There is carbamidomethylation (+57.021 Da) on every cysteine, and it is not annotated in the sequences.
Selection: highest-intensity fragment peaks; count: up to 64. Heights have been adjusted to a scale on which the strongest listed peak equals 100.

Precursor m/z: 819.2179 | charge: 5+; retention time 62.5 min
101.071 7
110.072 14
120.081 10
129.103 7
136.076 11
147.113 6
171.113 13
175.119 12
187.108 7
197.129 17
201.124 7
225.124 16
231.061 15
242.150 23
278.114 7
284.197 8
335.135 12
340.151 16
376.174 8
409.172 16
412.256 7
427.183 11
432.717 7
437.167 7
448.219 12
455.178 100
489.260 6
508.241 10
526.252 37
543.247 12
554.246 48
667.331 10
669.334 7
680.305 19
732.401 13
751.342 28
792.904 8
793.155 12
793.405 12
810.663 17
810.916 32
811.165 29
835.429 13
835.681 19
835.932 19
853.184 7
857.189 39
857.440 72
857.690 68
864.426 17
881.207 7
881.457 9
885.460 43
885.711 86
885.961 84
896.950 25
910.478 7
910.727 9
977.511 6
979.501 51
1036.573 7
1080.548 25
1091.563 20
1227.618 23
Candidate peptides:
1) [Gln->pyro-Glu]-QIDDVLSVASVRPAVLQVECHPYLAQNELIAHCHAR - 90%
Chemical formula: C178H283N53O54S2; Theoretical neutral mass: 4091.0469 Da; Backbone bonds with an ion: 13 of 35; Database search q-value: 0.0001; Protein match: Aldo-keto reductase family 1 member A1 (Akr1a1, Q9JII6); Protein positions: 168-203; Precursor neutral mass: 4091.053 Da; Residues whose order the peaks leave open: Q1-I2, S7-V8, A9-H21, P22-E28, C33-A35
Peaks accounted for: Imm-Q at 101.07 | Imm-H at 110.07 | Imm-Y at 136.08 | y1 at 175.12 | a2 at 197.13 | b2 at 225.12 | internal-AVL at 284.20 | b3 at 340.15 | y6++ at 376.17 | internal-AVLQ at 412.26 | a4 at 427.18 | y7++ at 432.72 | b4-H2O at 437.17 | b4 at 455.18 | y8++ at 489.26 | a5 at 526.25 | y4 at 543.25 | b5 at 554.25 | b6 at 667.33 | y5 at 680.31 | y6 at 751.34 | y7 at 864.43 | y15++ at 896.95 | y8 at 977.51 | y28+++ at 1080.55

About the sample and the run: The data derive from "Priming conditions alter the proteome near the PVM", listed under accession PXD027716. The sample derives from Mus musculus. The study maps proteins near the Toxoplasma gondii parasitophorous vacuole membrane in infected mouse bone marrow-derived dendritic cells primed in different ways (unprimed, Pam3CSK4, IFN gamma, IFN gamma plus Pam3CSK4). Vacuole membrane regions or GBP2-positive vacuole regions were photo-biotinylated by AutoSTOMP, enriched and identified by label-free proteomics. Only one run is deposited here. Experimental condition: strain: T. gondii ME49 expressing GFP and luciferase; material: bone marrow-derived dendritic cells; treatment: Toxoplasma gondii infection; time: 2 h post-infection. enzyme=trypsin. Acquired on Q Exactive HF with HCD.